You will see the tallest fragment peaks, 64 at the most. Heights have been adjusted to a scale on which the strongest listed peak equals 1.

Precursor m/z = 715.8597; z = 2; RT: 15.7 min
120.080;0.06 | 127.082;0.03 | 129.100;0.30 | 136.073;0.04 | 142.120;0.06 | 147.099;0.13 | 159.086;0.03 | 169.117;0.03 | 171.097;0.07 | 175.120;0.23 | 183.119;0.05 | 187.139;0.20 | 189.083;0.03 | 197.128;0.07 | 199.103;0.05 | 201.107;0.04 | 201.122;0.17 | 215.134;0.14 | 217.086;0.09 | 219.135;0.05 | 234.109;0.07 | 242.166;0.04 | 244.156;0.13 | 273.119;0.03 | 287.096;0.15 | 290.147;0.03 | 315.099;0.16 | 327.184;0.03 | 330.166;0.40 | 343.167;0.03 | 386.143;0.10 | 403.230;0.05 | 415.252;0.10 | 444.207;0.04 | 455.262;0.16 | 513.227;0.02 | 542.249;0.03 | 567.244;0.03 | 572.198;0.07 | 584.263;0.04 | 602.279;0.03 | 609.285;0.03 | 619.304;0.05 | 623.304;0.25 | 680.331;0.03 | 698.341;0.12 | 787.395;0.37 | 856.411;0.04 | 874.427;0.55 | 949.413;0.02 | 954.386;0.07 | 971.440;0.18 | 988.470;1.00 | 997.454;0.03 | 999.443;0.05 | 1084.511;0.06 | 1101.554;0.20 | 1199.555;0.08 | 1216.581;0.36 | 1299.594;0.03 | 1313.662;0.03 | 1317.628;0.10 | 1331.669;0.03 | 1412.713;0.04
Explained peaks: 175.12: y1 +R | 290.15: y2 +D | 403.23: y3 +I | 619.30: y5 +SE | 787.40: y7 +AP | 874.43: y8 +S | 988.47: y9 +N | 1101.55: y10 +I | 1216.58: y11 +D | 1317.63: y12 +T | 330.17: b3 +ITD | 273.12: y2-NH3 | 602.28: y5-NH3 | 856.41: y8-H2O | 971.44: y9-NH3 | 1199.56: y11-NH3 | 197.13: b2-H2O | 698.34: b7-NH3 | 444.21: internal TDIN | 542.25: internal PSEID
Peptide candidates:
* ITDINSAPSEIDR - firm
Modified residues: none; Error: -0.0 ppm; Intensity explained: 54%; Peptide ends: one end was not made by the enzyme; Stretches of unproven order: A7-P8, S9-E10

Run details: The proteins were cleaved with trypsin.